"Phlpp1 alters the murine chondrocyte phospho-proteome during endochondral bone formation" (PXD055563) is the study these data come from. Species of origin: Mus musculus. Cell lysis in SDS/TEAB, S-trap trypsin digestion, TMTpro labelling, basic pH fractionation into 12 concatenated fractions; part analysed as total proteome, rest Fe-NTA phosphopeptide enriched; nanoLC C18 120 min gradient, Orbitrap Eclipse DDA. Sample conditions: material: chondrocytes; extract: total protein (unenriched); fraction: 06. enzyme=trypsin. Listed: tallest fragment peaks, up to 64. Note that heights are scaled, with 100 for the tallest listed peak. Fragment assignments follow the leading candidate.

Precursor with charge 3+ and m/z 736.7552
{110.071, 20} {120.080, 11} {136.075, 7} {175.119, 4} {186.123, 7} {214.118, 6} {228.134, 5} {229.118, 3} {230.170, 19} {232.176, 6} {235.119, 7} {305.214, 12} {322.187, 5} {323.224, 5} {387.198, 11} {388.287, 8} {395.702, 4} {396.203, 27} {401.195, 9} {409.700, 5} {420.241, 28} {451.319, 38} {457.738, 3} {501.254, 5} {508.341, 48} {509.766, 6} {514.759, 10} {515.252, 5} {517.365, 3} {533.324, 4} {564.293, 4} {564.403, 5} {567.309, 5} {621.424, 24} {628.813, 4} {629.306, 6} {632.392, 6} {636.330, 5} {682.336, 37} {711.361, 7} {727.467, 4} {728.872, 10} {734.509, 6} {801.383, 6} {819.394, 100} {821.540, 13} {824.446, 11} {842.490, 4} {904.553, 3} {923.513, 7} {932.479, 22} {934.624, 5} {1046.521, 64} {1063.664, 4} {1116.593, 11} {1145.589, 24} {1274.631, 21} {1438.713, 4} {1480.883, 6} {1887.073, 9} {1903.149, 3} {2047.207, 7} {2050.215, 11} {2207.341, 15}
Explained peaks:
110.071: immonium H
120.080: immonium F
186.123: internal NV-CO
214.118: internal NV
228.134: internal IN
229.118: internal VE
305.214: tag ion
401.195: b4-H2O++
420.241: b1
451.319: y1
457.738: b5-H2O++
508.341: y2
514.759: b6-H2O++
515.252: b6-NH3++
564.293: b7-H2O++
567.309: b2
621.424: y3
628.813: b8-H2O++
629.306: b8-NH3++
682.336: b3
728.872: b10-H2O++
734.509: y4
801.383: b4-H2O
819.394: b4
821.540: y5
932.479: b5
934.624: y6
1046.521: b6
1063.664: y7
1145.589: b7
1274.631: b8
Suggested sequence: [TMTpro]-DFN[Deamidated]HINVELSLLGK[TMTpro], 0.99
Mods: a TMTpro tag on the N-terminus, deamidation on N3 and a TMTpro tag on K14; Molecular formula: C88[13C]14H164N20[15N]4O29; Calculated mass: 2207.2447 Da; Explained intensity: 70%; Bond coverage: 13 of 13; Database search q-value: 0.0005; Precursor neutral mass: 2207.244 Da; Residues whose order the peaks leave open: none